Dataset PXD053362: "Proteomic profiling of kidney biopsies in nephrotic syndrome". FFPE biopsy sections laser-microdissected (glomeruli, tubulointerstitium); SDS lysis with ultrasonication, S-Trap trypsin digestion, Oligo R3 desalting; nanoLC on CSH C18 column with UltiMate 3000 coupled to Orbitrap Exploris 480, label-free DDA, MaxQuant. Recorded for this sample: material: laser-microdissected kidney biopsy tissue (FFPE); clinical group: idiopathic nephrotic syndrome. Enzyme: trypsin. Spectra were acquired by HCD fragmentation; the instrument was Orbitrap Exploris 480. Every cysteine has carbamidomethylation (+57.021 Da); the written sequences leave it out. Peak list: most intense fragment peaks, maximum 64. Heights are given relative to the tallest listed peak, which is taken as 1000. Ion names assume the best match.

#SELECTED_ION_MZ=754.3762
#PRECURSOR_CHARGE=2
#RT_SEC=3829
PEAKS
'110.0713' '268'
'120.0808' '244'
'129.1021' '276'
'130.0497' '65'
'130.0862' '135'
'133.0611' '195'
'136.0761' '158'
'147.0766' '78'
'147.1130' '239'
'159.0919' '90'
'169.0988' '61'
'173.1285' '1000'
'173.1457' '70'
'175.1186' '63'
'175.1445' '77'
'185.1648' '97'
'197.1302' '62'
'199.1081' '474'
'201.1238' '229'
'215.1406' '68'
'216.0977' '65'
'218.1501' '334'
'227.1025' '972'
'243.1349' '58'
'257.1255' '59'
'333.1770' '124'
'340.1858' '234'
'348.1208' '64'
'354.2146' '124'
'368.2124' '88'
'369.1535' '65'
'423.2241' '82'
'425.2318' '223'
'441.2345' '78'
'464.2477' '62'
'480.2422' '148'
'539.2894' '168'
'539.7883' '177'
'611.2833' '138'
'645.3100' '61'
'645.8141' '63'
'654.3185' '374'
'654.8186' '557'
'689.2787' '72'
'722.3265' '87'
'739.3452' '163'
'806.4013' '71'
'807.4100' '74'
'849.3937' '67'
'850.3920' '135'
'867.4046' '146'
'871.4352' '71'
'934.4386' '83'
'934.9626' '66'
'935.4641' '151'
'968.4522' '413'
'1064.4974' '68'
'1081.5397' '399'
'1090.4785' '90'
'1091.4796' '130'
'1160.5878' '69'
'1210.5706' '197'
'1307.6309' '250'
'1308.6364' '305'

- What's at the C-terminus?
  K, lysine.

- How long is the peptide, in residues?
  13 amino acid residues.

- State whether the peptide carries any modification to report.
  No, none.

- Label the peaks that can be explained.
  [(147.1130, "y1"), (218.1501, "y2"), (333.1770, "y3"), (480.2422, "y4"), (611.2833, "y5"), (739.3452, "y6"), (867.4046, "y7"), (968.4522, "y8"), (1081.5397, "y9"), (1210.5706, "y10"), (1307.6309, "y11"), (654.3185, "y11(2+)"), (201.1238, "b2"), (129.1021, "y1-H2O"), (130.0862, "y1-NH3"), (849.3937, "y7-H2O"), (645.3100, "y11-H2O(2+)"), (173.1285, "a2"), (197.1302, "internal VP"), (199.1081, "internal PE-CO"), (215.1406, "internal LT"), (227.1025, "internal PE"), (243.1349, "internal EL"), (257.1255, "internal QQ"), (340.1858, "internal PEL"), (441.2345, "internal PELT"), (120.0808, "imm F"), (645.8141, "y11-H2O(2+) M+1"), (654.8186, "y11(2+) M+1"), (1308.6364, "y11 M+1")]

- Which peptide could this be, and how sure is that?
  TVPELTQQMFDAK, confident, 99%